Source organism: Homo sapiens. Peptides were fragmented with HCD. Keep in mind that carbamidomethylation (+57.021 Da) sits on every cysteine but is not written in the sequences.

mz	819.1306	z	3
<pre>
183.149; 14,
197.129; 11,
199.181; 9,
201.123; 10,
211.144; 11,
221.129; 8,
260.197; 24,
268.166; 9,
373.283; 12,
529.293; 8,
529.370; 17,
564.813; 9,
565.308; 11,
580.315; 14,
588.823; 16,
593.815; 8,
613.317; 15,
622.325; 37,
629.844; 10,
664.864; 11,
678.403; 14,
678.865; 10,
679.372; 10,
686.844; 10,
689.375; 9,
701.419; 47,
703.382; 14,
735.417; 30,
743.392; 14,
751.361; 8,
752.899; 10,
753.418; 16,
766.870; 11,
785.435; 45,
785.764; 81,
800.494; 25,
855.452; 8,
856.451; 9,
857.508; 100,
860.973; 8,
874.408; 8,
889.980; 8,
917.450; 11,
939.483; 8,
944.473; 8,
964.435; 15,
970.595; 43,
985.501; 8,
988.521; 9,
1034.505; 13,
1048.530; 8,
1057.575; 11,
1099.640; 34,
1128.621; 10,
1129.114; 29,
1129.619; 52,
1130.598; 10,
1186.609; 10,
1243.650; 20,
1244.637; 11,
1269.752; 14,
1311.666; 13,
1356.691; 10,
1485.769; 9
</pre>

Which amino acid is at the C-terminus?
Lysine (K).

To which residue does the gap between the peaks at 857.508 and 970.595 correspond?
The step is 113.087; leucine or isoleucine (L/I) has residue mass 113.084 and matches it.

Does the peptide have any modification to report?
Yes. Mods: deamidation on Q11.

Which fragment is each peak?
260.197 → y2 +LK
373.283 → y3 +L
529.370 → y5 +GV
701.419 → y7 +GD
800.494 → y8 +V
857.508 → y9 +G
970.595 → y10 +L
1099.640 → y11 +E
1269.752 → y13 +GL
860.973 → y17(2+)
201.123 → b2 +LS
565.308 → b5 +LNH
678.403 → b6 +L
735.417 → b7 +G
1057.575 → b10 +PPQ
529.293 → b10(2+)
1186.609 → b11 +Q(+0.98)
593.815 → b11(2+)
1243.650 → b12 +G
622.325 → b12(2+)
678.865 → b13(2+) +L
1485.769 → b14 +E
743.392 → b14(2+)
613.317 → b12-18(2+)
268.166 → int. LGP
679.372 → b13(2+) 13C

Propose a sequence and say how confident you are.
1. LSLNHLGPPQQ(+0.98)GLELGVGDGVLLK - 95%

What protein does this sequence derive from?
DNA ligase 1 (LIG1, P18858), residues 333 to 356.

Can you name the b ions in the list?
b2, b5, b6, b7, b10, b11, b12, b13 and b14.

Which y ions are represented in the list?
y2, y3, y5, y7, y8, y9, y10, y11, y13 and y17.

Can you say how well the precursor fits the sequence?
Against the calculated m/z of 819.1234, the error is +8.8 ppm.